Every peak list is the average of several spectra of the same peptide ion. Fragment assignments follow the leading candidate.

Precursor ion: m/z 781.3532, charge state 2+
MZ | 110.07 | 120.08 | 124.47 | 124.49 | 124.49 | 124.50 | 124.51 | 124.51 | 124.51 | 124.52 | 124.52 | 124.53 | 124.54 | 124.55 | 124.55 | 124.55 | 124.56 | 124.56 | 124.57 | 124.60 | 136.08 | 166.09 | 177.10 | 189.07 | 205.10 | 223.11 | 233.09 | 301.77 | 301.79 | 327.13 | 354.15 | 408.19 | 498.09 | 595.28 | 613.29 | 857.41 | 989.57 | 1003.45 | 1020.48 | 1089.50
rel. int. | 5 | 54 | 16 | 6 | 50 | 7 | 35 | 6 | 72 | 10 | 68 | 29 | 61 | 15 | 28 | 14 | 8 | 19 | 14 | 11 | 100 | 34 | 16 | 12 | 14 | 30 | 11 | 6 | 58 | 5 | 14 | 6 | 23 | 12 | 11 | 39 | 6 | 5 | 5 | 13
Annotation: 166.09: y1 | 223.11: y2 | 354.15: y3 | 613.29: b6 | 857.41: b8 | 1020.48: b9 | 205.10: y2-H2O | 595.28: b6-H2O | 1003.45: b9-NH3 | 1089.50: b10-H2O | 408.19: internal PFY | 120.08: imm F | 136.08: imm Y
Assignment: LPNNSSPFYSTMGF [90%]
Modifications: none
Monoisotopic mass: 1560.6919 Da
Intensity explained: 35%
Bond coverage: 6 of 13
Protein match: Thiosulfate-binding protein (cysP, P16700)
Protein positions: 111-124

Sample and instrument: Species sampled: Escherichia coli. Fragment ions were generated by HCD.